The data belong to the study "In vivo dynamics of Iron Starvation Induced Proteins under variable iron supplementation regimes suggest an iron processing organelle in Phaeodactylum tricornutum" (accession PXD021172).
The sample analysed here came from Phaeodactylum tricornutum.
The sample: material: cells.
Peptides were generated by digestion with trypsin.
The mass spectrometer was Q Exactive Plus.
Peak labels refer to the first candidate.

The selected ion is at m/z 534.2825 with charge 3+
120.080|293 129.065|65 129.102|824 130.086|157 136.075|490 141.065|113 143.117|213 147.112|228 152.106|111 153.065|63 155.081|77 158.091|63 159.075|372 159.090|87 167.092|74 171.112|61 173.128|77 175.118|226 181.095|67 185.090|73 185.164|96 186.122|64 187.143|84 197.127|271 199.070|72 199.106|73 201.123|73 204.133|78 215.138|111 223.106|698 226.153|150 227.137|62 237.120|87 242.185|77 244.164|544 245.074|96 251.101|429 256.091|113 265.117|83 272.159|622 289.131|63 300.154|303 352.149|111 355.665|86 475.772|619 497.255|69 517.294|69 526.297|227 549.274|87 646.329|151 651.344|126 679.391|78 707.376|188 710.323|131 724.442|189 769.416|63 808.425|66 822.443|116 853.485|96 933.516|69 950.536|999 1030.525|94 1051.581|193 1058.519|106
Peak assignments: 147.11 (y1) | 244.16 (y2) | 724.44 (y6) | 853.49 (y7) | 950.54 (y8) | 475.77 (y8 2+) | 1051.58 (y9) | 526.30 (y9 2+) | 651.34 (y11 2+) | 171.11 (b1) | 300.15 (b2) | 129.10 (y1-H2O) | 130.09 (y1-NH3) | 226.15 (y2-H2O) | 227.14 (y2-NH3) | 933.52 (y8-NH3) | 517.29 (y9-H2O 2+) | 143.12 (a1) | 272.16 (a2) | 181.10 (internal-TP-H2O) | 199.11 (internal-TP) | 223.11 (internal-SY-CO) | 237.12 (internal-YT-CO) | 251.10 (internal-SY) | 265.12 (internal-YT) | 352.15 (internal-SYT) | 707.38 (internal-PENRPL) | 136.08 (imm(Y))
Candidates: {"[Carbamidomethyl]-LESYTPENRPLPK": "tentative", "LE[Carbamidomethyl]SYTPENRPLPK": "speculative"}
The fragments leave the site open.
Neutral mass: 1599.826 Da